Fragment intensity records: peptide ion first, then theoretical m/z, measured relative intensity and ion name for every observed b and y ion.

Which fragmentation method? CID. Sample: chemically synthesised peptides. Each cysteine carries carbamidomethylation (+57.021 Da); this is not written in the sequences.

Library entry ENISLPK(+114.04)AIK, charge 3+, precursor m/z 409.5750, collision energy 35
(147.113 : 5) [y1]
(244.093 : 2) [b2]
(260.197 : 4) [y2]
(287.190 : 7) [y4^2]
(331.234 : 6) [y3]
(335.716 : 100) [y5^2]
(357.177 : 2) [b3]
(392.258 : 27) [y6^2]
(435.774 : 57) [y7^2]
(444.209 : 2) [b4]
(484.264 : 1) [b8^2]
(492.316 : 12) [y8^2]
(557.293 : 6) [b5]
(573.372 : 1) [y4]
(670.425 : 6) [y5]

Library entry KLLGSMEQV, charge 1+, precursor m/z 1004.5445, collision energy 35
(355.270 : 3) [b3]
(375.187 : 2) [y3]
(412.292 : 4) [b4]
(499.324 : 12) [b5]
(506.228 : 3) [y4]
(593.260 : 3) [y5]
(630.364 : 37) [b6]
(650.281 : 11) [y6]
(759.407 : 86) [b7]
(763.365 : 34) [y7]
(876.450 : 30) [y8]
(887.466 : 100) [b8]

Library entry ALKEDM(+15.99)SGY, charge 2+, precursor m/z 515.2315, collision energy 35
(182.081 : 39) [y1]
(185.128 : 20) [b2]
(239.103 : 21) [y2]
(313.223 : 7) [b3]
(326.135 : 22) [y3]
(396.184 : 1) [b7^2]
(423.171 : 2) [y7^2]
(424.695 : 15) [b8^2]
(442.266 : 9) [b4]
(473.170 : 12) [y4]
(479.713 : 8) [y8^2]
(557.293 : 17) [b5]
(588.197 : 9) [y5]
(704.328 : 41) [b6]
(717.240 : 31) [y6]
(791.360 : 30) [b7]
(845.335 : 100) [y7]
(848.382 : 65) [b8]
(958.419 : 2) [y8]

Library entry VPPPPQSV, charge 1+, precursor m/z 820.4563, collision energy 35
(430.230 : 5) [y4]
(527.282 : 11) [y5]
(624.335 : 100) [y6]
(703.377 : 2) [b7]
(721.388 : 21) [y7]

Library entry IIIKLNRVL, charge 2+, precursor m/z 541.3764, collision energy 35
(227.175 : 33) [b2]
(231.170 : 2) [y2]
(340.259 : 9) [b3]
(348.244 : 5) [b6^2]
(371.750 : 26) [y6^2]
(387.271 : 7) [y3]
(426.295 : 28) [b7^2]
(428.292 : 100) [y7^2]
(468.354 : 12) [b4]
(475.829 : 37) [b8^2]
(484.834 : 86) [y8^2]
(501.314 : 42) [y4]
(581.438 : 19) [b5]
(614.398 : 91) [y5]
(695.481 : 7) [b6]
(742.493 : 51) [y6]
(851.583 : 5) [b7]
(855.577 : 63) [y7]
(950.651 : 5) [b8]
(968.661 : 7) [y8]

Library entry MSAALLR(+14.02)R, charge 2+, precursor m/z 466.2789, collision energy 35
(175.119 : 82) [y1]
(219.080 : 22) [b2]
(286.206 : 7) [y4^2]
(290.117 : 19) [b3]
(321.724 : 15) [y5^2]
(345.236 : 13) [y2]
(357.243 : 38) [y6^2]
(361.154 : 21) [b4]
(379.223 : 7) [b7^2]
(400.759 : 43) [y7^2]
(474.238 : 11) [b5]
(571.404 : 17) [y4]
(587.322 : 10) [b6]
(642.441 : 9) [y5]
(713.478 : 7) [y6]
(757.439 : 100) [b7]
(800.510 : 6) [y7]

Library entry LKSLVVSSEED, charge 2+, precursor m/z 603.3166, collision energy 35
(242.186 : 3) [b2]
(263.087 : 9) [y2]
(329.218 : 2) [b3]
(392.130 : 5) [y3]
(442.302 : 7) [b4]
(472.277 : 4) [b9^2]
(479.162 : 12) [y4]
(536.798 : 28) [b10^2]
(541.371 : 52) [b5]
(546.775 : 5) [y10^2]
(566.194 : 82) [y5]
(640.439 : 100) [b6]
(665.262 : 55) [y6]
(727.471 : 20) [b7]
(764.331 : 13) [y7]
(814.503 : 6) [b8]
(943.546 : 14) [b9]
(964.447 : 10) [y9]
(1072.589 : 6) [b10]
(1092.542 : 1) [y10]

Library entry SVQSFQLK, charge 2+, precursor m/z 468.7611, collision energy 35
(147.113 : 2) [y1]
(187.108 : 26) [b2]
(260.197 : 4) [y2]
(315.166 : 14) [b3]
(375.711 : 85) [y6^2]
(388.255 : 3) [y3]
(402.198 : 4) [b4]
(425.245 : 2) [y7^2]
(535.324 : 7) [y4]
(622.356 : 40) [y5]
(677.325 : 3) [b6]
(750.414 : 100) [y6]
(790.409 : 5) [b7]

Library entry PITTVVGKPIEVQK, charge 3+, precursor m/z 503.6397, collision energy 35
(211.144 : 4) [b2]
(312.192 : 3) [b3]
(357.213 : 8) [y6^2]
(374.240 : 2) [y3]
(398.750 : 1) [b8^2]
(413.239 : 1) [b4]
(421.261 : 3) [y7^2]
(447.276 : 2) [b9^2]
(449.771 : 3) [y8^2]
(512.308 : 2) [b5]
(548.840 : 2) [y10^2]
(568.340 : 100) [b11^2]
(599.364 : 4) [y11^2]
(611.376 : 3) [b6]
(616.366 : 8) [y5]
(617.874 : 2) [b12^2]
(649.888 : 36) [y12^2]
(668.398 : 2) [b7]
(706.430 : 8) [y13^2]
(713.419 : 15) [y6]
(898.536 : 2) [y8]

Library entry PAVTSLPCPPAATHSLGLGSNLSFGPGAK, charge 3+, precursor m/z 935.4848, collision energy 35
(569.329 : 30) [b6]
(914.475 : 20) [b19^2]
(923.466 : 10) [b9]
(990.021 : 100) [y21^2]
(1034.526 : 30) [y11]
(1175.105 : 60) [y24^2]
(1204.632 : 20) [y13]
(1218.621 : 60) [y25^2]
(1269.145 : 70) [y26^2]
(1318.679 : 20) [y27^2]

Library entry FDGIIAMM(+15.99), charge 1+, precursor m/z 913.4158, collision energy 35
(297.094 : 13) [y2]
(320.124 : 3) [b3]
(368.131 : 32) [y3]
(433.208 : 19) [b4]
(481.215 : 37) [y4]
(546.292 : 29) [b5]
(594.299 : 2) [y5]
(617.329 : 68) [b6]
(651.320 : 22) [y6]
(748.370 : 100) [b7]
(766.347 : 2) [y7]

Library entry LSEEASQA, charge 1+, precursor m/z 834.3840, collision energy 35
(305.146 : 2) [y3]
(330.166 : 8) [b3]
(376.183 : 4) [y4]
(459.209 : 7) [b4]
(505.225 : 5) [y5]
(530.246 : 26) [b5]
(617.278 : 24) [b6]
(634.268 : 14) [y6]
(721.300 : 1) [y7]
(745.336 : 100) [b7]

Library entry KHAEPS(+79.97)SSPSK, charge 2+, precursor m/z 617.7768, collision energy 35
(234.145 : 1) [y2]
(266.161 : 4) [b2]
(331.198 : 7) [y3]
(337.198 : 4) [b3]
(418.230 : 1) [y4]
(452.682 : 4) [b8^2]
(466.241 : 14) [b4]
(485.200 : 2) [y9^2]
(501.208 : 1) [b9^2]
(505.262 : 28) [y5]
(544.724 : 9) [b10^2]
(553.729 : 100) [y10^2]
(563.294 : 2) [b5]
(672.260 : 2) [y6]
(730.292 : 1) [b6]
(769.313 : 21) [y7]
(904.356 : 2) [b8]
(969.392 : 12) [y9]
(1088.441 : 2) [b10]
(1106.451 : 4) [y10]